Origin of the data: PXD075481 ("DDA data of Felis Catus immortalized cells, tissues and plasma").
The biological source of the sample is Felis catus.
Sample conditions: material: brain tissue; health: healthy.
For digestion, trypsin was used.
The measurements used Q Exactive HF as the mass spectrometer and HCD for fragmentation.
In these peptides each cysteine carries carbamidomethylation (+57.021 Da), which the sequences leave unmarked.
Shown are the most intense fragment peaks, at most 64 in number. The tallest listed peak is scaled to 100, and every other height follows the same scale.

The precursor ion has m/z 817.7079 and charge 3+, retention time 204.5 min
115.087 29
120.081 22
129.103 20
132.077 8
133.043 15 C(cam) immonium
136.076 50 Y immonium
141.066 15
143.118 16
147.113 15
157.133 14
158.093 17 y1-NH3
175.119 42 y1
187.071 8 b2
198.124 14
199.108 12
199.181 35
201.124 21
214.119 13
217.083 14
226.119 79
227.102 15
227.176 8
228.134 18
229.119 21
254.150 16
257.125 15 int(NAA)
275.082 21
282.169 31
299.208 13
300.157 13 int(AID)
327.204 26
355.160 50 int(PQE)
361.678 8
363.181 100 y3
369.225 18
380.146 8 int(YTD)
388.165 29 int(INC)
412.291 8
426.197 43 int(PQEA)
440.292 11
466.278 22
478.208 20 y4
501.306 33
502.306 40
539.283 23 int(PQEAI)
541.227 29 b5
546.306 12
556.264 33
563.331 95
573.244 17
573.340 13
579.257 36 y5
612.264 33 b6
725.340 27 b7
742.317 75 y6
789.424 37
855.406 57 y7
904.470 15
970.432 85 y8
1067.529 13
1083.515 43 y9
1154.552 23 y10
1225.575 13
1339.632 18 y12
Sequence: ADPQEAINCLNAAIDIYTDMGR [almost certain]
PTMs: only the fixed ones | Cleavages seen: 14 of 21 | Protein match: NSF attachment protein beta (NAPB, A0ABI7VX53) | Species: Felis catus | Neutral mass: 2450.102 Da | Residues whose order the peaks leave open: A1-D2, P3-E5, N8-L10, N11-A12, M20-G21